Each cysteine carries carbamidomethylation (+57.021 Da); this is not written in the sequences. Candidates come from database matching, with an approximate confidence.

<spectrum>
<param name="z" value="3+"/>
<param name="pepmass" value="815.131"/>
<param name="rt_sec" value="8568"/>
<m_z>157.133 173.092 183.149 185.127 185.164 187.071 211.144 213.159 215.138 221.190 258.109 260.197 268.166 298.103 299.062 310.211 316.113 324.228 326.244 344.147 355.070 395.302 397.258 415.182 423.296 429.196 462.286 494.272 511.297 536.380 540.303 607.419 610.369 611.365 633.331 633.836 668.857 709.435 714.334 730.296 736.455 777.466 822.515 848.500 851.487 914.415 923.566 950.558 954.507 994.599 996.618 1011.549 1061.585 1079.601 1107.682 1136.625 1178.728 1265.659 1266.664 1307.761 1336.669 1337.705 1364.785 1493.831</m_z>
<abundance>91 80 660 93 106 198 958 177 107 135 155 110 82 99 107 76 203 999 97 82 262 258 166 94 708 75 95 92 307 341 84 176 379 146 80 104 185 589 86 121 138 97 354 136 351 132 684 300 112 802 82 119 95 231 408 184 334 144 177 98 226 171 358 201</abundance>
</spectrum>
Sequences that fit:
  PLLVIAEDVEGEALATLVVNHIK | near certain, 99%
Cleavages seen: 20 of 22
Precursor neutral mass: 2442.371 Da
Residues the ladder does not order: P1-L2, I22-K23
Matched peaks: 260.20 = y2 +IK, 397.26 = y3 +H, 511.30 = y4 +N, 610.37 = y5 +V, 709.44 = y6 +V, 822.52 = y7 +L, 923.57 = y8 +T, 462.29 = y8^2, 994.60 = y9 +A, 1107.68 = y10 +L, 1178.73 = y11 +A, 1307.76 = y12 +E, 1364.79 = y13 +G, 1493.83 = y14 +E, 954.51 = y18^2, 211.14 = b2 +PL, 324.23 = b3 +L, 423.30 = b4 +V, 536.38 = b5 +I, 607.42 = b6 +A, 736.46 = b7 +E, 851.49 = b8 +D, 950.56 = b9 +V, 1079.60 = b10 +E, 1136.63 = b11 +G, 1265.66 = b12 +E, 494.27 = y4-17, 1061.59 = b10-18, 183.15 = a2, 395.30 = a4, 157.13 = int. IA-28, 173.09 = int. AT, 185.13 = int. IA, 185.16 = int. LV-28, 187.07 = int. EG, 213.16 = int. LV, 215.14 = int. TL, 258.11 = int. GEA, 298.10 = int. AED-18, 316.11 = int. AED, 326.24 = int. LLV, 344.15 = int. EDV, 415.18 = int. AEDV, 429.20 = int. IAED, 1266.66 = b12 M+1

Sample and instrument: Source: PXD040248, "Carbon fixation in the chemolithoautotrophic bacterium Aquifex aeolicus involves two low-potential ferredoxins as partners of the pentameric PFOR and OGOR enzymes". The sample derives from Aquifex aeolicus. The sample: strain: VF5; material: cells; medium: SME mineral medium with thiosulfate under H2/CO2; time: late exponential phase; extract: total protein extract (5% SDS), S-Trap digestion. Protease for the digest: trypsin. How were the spectra acquired? On Q Exactive, using HCD.